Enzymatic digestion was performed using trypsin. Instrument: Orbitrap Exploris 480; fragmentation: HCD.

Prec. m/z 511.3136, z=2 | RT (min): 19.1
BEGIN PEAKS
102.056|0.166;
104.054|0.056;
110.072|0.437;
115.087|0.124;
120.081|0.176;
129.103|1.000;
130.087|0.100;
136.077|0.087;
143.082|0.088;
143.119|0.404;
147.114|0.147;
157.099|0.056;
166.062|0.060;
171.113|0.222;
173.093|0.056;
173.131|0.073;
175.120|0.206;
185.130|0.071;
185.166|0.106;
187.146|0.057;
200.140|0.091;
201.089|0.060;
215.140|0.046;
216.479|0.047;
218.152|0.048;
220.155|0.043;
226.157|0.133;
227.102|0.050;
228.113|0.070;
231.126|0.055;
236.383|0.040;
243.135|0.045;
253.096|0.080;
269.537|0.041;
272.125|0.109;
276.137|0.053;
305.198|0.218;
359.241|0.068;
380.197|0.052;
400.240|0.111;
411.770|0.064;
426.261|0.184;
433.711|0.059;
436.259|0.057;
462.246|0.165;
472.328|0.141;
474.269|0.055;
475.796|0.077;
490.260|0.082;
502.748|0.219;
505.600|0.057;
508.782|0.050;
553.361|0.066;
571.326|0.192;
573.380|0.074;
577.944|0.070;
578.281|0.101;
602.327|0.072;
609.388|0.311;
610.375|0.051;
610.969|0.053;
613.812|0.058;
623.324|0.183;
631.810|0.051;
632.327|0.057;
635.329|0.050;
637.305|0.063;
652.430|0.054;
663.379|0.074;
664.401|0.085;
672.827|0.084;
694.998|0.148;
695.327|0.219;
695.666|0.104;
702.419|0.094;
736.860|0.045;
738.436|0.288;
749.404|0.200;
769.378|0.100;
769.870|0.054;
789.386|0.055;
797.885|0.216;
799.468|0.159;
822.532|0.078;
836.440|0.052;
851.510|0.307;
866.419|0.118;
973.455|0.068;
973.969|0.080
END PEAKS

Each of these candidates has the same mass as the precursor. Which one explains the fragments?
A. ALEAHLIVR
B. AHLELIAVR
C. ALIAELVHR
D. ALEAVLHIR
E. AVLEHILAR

E = AVLEHILAR.

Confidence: firm, 99%
Assigned peaks: 102.056 imm. E; 110.072 imm. H; 143.119 a2; 171.113 b2; 175.120 y1; 305.198 y5^2; 359.241 y3; 380.197 int(LEH); 426.261 y7^2; 472.328 y4; 475.796 y8^2; 609.388 y5; 663.379 b6; 738.436 y6; 851.510 y7